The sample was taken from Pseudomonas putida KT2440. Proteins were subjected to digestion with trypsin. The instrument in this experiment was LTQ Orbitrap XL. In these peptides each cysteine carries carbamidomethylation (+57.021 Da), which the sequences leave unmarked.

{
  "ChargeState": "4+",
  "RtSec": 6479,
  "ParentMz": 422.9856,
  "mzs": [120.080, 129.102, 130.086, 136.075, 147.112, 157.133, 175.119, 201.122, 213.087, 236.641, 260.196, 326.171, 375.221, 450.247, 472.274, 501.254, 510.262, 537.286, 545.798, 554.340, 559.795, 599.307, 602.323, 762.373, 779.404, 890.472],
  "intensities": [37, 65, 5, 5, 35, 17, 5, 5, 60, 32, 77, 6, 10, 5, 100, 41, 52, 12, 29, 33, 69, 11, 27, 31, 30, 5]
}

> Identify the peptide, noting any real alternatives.
ALREEYKEVVPDLK
Confidence: near certain

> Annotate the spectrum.
129.102 -> y1-H2O | 130.086 -> y1-NH3 | 136.075 -> immonium Y | 147.112 -> y1 | 157.133 -> a2 | 213.087 -> internal PD | 236.641 -> y4 2+ | 260.196 -> y2 | 326.171 -> internal PDL | 375.221 -> y3 | 472.274 -> y4 | 501.254 -> b8-H2O 2+ | 510.262 -> b8 2+ | 559.795 -> b9 2+ | 599.307 -> b5 | 762.373 -> b6 | 890.472 -> b7

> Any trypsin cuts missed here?
The chain stayed uncut after R3 and K7, which makes 2.

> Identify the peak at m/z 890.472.
m/z 890.472: b7, the first 7 residues (ALREEYK), charge 1+.